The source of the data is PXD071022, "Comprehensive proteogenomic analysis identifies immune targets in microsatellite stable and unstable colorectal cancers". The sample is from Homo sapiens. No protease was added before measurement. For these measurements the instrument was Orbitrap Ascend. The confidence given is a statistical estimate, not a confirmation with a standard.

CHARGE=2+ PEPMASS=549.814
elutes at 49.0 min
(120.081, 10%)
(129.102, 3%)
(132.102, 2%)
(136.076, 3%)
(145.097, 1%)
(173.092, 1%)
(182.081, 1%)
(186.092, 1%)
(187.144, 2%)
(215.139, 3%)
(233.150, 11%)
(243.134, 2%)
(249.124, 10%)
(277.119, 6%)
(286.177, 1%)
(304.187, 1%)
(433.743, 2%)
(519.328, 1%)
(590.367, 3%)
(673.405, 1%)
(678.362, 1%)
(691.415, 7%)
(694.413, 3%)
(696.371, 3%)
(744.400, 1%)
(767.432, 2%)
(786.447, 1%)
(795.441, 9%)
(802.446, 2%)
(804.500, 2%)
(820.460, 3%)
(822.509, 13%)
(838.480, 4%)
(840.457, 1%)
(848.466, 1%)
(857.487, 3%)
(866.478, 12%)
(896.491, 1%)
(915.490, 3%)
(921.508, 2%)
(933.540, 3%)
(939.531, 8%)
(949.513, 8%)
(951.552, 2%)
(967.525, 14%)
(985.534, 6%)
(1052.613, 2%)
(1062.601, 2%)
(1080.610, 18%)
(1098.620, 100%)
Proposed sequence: FEKKYVATL
Match probability: 0.99
PTMs: none
Theoretical neutral mass: 1097.6121 Da
Matched intensity: 77%
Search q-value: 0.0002
Protein: GTP-binding nuclear protein Ran (RAN, P62826)
Protein's organism: Homo sapiens
Measured neutral mass: 1097.613 Da
Annotation: 120.081 immonium F; 132.102 y1; 136.076 immonium Y; 215.139 y2-H2O; 233.150 y2; 249.124 a2; 277.119 b2; 286.177 y3-H2O; 304.187 y3; 433.743 b7^2; 519.328 internal KKYV; 678.362 b5-H2O; 694.413 y6; 696.371 b5; 795.441 b6; 804.500 y7-H2O; 822.509 y7; 838.480 a7; 848.466 b7-H2O; 866.478 b7; 933.540 y8-H2O; 939.531 a8; 949.513 b8-H2O; 951.552 y8; 967.525 b8; 1098.620 prec